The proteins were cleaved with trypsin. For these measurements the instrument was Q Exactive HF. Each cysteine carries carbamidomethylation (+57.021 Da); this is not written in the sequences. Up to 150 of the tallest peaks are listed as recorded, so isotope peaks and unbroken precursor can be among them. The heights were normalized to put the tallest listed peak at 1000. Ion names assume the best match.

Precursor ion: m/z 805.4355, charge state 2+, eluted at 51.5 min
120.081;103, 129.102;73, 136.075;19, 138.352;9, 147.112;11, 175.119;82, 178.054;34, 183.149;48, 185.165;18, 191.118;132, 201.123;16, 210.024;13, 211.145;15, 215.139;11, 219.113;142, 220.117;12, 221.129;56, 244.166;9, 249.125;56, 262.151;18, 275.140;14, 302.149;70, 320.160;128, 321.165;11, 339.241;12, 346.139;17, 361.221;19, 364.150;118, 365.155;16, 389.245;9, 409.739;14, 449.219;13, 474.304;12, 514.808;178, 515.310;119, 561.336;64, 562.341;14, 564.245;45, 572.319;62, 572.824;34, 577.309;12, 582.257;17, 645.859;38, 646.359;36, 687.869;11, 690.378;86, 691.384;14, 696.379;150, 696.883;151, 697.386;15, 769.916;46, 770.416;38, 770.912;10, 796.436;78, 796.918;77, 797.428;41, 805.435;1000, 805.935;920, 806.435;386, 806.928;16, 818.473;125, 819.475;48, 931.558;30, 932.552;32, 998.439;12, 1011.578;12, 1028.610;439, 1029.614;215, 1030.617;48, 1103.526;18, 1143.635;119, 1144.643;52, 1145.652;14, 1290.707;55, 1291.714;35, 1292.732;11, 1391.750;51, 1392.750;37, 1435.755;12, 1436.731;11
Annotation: 175.119 -> y_1, 262.151 -> y_2, 361.221 -> y_3, 474.304 -> y_4, 561.336 -> y_5, 690.378 -> y_6, 818.473 -> y_7, 409.739 -> y_7 2+, 931.558 -> y_8, 1028.610 -> y_9, 514.808 -> y_9 2+, 1143.635 -> y_10, 572.319 -> y_10 2+, 1290.707 -> y_11, 645.859 -> y_11 2+, 1391.750 -> y_12, 696.379 -> y_12 2+, 769.916 -> y_13 2+, 219.113 -> b_2, 320.160 -> b_3, 582.257 -> b_5, 1435.755 -> b_13, 1011.578 -> y_9-NH3, 687.869 -> y_12-NH3 2+, 302.149 -> b_3-H2O, 449.219 -> b_4-H2O, 564.245 -> b_5-H2O, 191.118 -> a_2, 796.436 -> prec-H2O 2+, 796.918 -> prec-NH3 2+, 805.435 -> prec 2+, 183.149 -> internal PI-CO, 201.123 -> internal SI, 211.145 -> internal PI, 221.129 -> internal FT-CO, 249.125 -> internal FT, 339.241 -> internal PIK, 346.139 -> internal TFD-H2O, 364.150 -> internal TFD, 120.081 -> immonium F, 220.117 -> b_2 isotope, 321.165 -> b_3 isotope, 365.155 -> internal TFD isotope, 515.310 -> y_9 2+ isotope, 562.341 -> y_5 isotope, 572.824 -> y_10 2+ isotope, 646.359 -> y_11 2+ isotope, 691.384 -> y_6 isotope, 696.883 -> y_12 2+ isotope, 697.386 -> y_12 2+ 2nd isotope, 770.416 -> y_13 2+ isotope, 770.912 -> y_13 2+ 2nd isotope, 805.935 -> prec 2+ isotope, 806.435 -> prec 2+ 2nd isotope, 819.475 -> y_7 isotope, 1029.614 -> y_9 isotope, 1030.617 -> y_9 2nd isotope, 1144.643 -> y_10 isotope, 1145.652 -> y_10 2nd isotope, 1291.714 -> y_11 isotope, 1392.750 -> y_12 isotope
Ranking:
  AFTFDPIKESIVSR [confident, 99%]
Monoisotopic mass: 1608.8512 Da
Precursor error: +3.3 ppm
Explained intensity: 94%
Bonds covered: 13 of 13
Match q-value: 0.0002
Measured neutral mass: 1608.856 Da
Stretches of unproven order: none